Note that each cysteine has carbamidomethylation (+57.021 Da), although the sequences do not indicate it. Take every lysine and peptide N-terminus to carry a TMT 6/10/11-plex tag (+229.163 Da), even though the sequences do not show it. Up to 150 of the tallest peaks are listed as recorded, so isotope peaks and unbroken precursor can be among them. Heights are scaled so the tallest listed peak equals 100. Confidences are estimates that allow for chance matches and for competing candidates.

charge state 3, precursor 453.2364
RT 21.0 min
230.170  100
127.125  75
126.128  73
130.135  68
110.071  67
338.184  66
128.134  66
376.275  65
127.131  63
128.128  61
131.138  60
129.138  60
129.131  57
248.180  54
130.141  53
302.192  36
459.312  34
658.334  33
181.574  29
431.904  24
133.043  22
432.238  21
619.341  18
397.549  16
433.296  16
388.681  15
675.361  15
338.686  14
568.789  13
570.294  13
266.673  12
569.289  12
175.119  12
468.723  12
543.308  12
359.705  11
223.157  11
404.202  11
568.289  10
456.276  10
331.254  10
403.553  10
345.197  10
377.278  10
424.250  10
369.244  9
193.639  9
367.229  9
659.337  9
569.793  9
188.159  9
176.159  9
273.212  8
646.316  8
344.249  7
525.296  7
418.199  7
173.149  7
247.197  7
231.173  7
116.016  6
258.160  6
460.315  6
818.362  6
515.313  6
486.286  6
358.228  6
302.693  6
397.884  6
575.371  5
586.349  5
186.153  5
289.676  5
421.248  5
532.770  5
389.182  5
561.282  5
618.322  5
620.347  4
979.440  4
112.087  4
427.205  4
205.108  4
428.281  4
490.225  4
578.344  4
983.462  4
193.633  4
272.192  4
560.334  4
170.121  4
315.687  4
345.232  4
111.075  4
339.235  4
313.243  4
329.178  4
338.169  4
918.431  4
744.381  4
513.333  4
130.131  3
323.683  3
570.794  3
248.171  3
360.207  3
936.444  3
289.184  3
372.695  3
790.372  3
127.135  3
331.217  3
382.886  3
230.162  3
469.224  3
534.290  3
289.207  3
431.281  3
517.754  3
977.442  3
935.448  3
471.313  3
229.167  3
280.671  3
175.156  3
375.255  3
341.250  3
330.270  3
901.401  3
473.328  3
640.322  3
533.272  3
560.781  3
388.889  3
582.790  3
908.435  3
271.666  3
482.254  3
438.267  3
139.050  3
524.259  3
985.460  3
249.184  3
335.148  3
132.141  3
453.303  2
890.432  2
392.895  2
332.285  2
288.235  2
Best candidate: RSSDCM(ox)K
Match confidence: fairly high
Mods: oxidation on M6; Chemical formula: C48[13C]8H98N14[15N]2O18S2; Error: -1.6 ppm; Intensity explained: 61%; Backbone bonds with an ion: 5 of 6; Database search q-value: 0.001; Neutral mass: 1356.687 Da
Fragment annotation: intact tag 230.170 | tag reporter 127.125 | tag reporter 126.128 | tag reporter 130.135 | b4^2 338.184 | tag reporter 128.134 | y1 376.275 | tag reporter 127.131 | tag reporter 128.128 | tag reporter 131.138 | tag reporter 129.138 | tag reporter 129.131 | tag reporter 130.141 | y2-CH4SO 459.312 | b4-NH3 658.334 | precursor-CH4SO^3 431.904 | imm. C(cam) 133.043 | precursor-CH4SO^3 13C 432.238 | y3-CH4SO 619.341 | b4 675.361 | b4^2 13C 338.686 | b3-NH3 543.308 | b2-NH3 456.276 | y1 13C 377.278 | b1^2 193.639 | b4-NH3 13C 659.337 | b5^2 418.199 | intact tag 13C 231.173 | y2-CH4SO 13C 460.315 | b5-NH3 818.362 | y3-CH4SO 13C 620.347 | imm. R-NH3 112.087 | b3 560.334 | b4-H2O^2 329.178 | b6-CH4SO 918.431 | tag reporter 130.131 | tag reporter 127.135 | b3^2 280.671 | y6-CH4SO 908.435 | b3-H2O^2 271.666 | tag reporter 13C 132.141

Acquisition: The sample derives from Mus musculus. Hippocampus lysis, trypsin digestion, TMT 10-plex labelling, pooling, C18 cleanup, sequential TiO2/Fe-NTA phosphoenrichment (flow-through for total proteome), high-pH reversed-phase fractionation; DDA on Orbitrap Eclipse with HCD MS2 or SPS MS3. Sample details: strain: C57BL/6J background; material: hippocampus; time: postnatal day 20; extract: total proteome (phospho-enrichment flow-through), high-pH reversed-phase fraction; tmt mix: 5 control and 5 Ndr1/2 double knockout hippocampi; fraction: high-pH fraction 4. Protein digestion was performed with trypsin. The fragmentation method was HCD, and the measurements were made on Orbitrap Eclipse.